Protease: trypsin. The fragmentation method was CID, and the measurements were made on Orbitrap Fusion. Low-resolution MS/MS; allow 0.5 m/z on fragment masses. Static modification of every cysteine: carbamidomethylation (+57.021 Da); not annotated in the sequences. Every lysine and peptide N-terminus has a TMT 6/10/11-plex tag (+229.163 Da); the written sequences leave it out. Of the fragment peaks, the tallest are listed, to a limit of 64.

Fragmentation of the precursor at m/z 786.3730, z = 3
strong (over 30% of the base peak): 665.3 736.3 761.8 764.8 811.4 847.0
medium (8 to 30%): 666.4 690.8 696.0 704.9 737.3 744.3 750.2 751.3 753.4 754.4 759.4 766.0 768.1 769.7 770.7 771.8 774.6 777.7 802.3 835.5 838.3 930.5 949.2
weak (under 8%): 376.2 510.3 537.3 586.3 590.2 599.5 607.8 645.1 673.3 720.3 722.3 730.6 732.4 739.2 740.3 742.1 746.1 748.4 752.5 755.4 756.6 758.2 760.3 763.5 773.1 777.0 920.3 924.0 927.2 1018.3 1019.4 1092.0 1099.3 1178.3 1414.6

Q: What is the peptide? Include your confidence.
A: HAVSFM(ox)TCTQNVAPDMFR, 99%

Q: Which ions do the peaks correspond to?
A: b7++ (510.3); b3 (537.3); y5 (665.3); y5 isotope (666.4); b10-H2O++ (696.0); b10++ (704.9); y12++ (720.3); y6 (736.3); y6 isotope (737.3); b11++ (761.8); b12-H2O++ (802.3); b12++ (811.4); y7 (835.5); b13-H2O++ or b13-NH3++ (838.3); b13++ (847.0); y8 (949.2); b17++ (1092.0)

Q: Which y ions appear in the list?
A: y5, y6, y7, y8 and y12.

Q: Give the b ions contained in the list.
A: b3, b7, b10, b11, b12, b13 and b17.

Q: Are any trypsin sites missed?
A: It has none.

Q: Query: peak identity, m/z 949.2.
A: m/z 949.2: y8, the last 8 residues (NVAPDMFR), charge 1+.